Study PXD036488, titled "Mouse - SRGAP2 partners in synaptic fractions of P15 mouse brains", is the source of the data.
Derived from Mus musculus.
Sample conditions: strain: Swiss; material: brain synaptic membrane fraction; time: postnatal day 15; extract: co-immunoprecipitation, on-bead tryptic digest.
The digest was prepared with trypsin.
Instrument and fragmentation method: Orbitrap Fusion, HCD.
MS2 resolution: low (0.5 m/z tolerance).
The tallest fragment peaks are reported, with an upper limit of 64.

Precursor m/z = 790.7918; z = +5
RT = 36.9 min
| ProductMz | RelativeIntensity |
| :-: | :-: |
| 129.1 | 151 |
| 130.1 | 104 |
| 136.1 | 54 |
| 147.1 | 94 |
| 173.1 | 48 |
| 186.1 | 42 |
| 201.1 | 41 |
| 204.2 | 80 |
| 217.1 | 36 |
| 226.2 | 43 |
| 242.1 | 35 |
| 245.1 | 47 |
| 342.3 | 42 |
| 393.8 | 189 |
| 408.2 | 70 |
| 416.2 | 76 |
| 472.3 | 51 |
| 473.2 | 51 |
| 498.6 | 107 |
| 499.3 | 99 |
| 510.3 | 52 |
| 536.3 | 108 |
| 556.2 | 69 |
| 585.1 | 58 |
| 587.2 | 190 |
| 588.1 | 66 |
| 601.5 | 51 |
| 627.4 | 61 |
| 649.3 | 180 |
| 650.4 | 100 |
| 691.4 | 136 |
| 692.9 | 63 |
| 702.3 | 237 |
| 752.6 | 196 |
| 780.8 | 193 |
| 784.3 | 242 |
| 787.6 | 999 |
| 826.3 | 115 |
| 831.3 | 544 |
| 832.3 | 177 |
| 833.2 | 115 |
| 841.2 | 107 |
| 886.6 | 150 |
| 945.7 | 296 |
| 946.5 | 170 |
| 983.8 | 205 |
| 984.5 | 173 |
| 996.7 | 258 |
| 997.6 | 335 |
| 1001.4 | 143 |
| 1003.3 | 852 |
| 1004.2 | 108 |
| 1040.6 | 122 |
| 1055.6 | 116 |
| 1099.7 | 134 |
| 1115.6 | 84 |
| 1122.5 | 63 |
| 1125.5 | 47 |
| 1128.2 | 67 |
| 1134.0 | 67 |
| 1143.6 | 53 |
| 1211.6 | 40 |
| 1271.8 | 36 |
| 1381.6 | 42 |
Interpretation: SRDLDDELGNSNLSRPQYHSHFQKEPLHLQGFGK
Assignment confidence: 99%
Modified residues: none; Theoretical neutral mass: 3948.9256 Da; Error: -0.7 ppm; Cleavages seen: 19 of 33; Protein match: Microtubule-associated tumor suppressor candidate 2 homolog (Mtus2, Q3UHD3); Species: Mus musculus; Neutral mass: 3948.923 Da
Annotated peaks:
* 129.1 = y1-H2O
* 136.1 = Imm-Y
* 147.1 = y1
* 186.1 = y2-H2O
* 204.2 = y2
* 226.2 = b2-H2O
* 393.8 = y7²⁺
* 408.2 = y4
* 416.2 = b7²⁺
* 472.3 = b4
* 499.3 = y9²⁺
* 536.3 = y5
* 587.2 = b5
* 588.1 = b5+i
* 649.3 = y6
* 650.4 = y6+i
* 691.4 = y12²⁺
* 702.3 = b6
* 831.3 = b7
* 832.3 = b7+i
* 841.2 = y21³⁺
* 945.7 = y16²⁺ or y24³⁺
* 983.8 = y25³⁺
* 1001.4 = b9
* 1003.3 = y26³⁺
* 1040.6 = y27³⁺
* 1055.6 = b27³⁺
* 1099.7 = b19²⁺
* 1115.6 = b10
* 1125.5 = y10
* 1134.0 = b20-H2O²⁺
* 1211.6 = b21²⁺
* 1381.6 = y12